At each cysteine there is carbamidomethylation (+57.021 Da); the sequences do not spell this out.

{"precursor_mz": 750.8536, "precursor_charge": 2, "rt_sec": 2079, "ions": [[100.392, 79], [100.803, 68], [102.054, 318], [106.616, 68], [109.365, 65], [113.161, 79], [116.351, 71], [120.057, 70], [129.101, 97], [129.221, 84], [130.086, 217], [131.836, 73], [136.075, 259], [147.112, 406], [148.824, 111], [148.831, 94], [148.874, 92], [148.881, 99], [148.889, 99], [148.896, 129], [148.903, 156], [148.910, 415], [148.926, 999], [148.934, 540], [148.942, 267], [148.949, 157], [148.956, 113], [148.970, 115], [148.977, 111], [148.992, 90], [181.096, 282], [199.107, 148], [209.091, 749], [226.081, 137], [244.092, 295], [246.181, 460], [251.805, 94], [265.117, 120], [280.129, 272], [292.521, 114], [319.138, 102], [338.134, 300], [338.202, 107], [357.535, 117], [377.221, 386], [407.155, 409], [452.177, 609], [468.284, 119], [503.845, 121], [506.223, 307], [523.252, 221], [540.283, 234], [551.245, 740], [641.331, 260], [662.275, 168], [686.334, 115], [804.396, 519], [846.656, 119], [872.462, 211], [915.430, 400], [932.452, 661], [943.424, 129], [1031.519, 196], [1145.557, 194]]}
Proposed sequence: EPENVQYTYMVK, very strong, 99%
Modifications: none | Chemical formula: C67H101N15O22S | Error: -2.7 ppm | Precursor neutral mass: 1499.693 Da | Residues the ladder does not order: P2-E3
Identified fragments:
a1 102.054
y1-H2O 129.101
y1-NH3 130.086
immonium Y 136.075
y1 147.112
a2 199.107
b2-H2O 209.091
internal-EN-H2O 226.081
internal-EN 244.092
y2 246.181
internal-YT 265.117
b3-H2O 338.134
y3 377.221
b4-H2O 452.177
y4-NH3 523.252
y4 540.283
b5-H2O 551.245
y5 641.331
y11(2+) 686.334
y6 804.396
y7-NH3 915.430
y7 932.452
y8 1031.519
y9 1145.557

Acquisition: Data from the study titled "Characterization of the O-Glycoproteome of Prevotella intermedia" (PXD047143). Organism: Prevotella intermedia ATCC 25611 = DSM 20706. Sample details: strain: ATCC 25611. Protease used: trypsin. Instrument of acquisition: Orbitrap Fusion Lumos.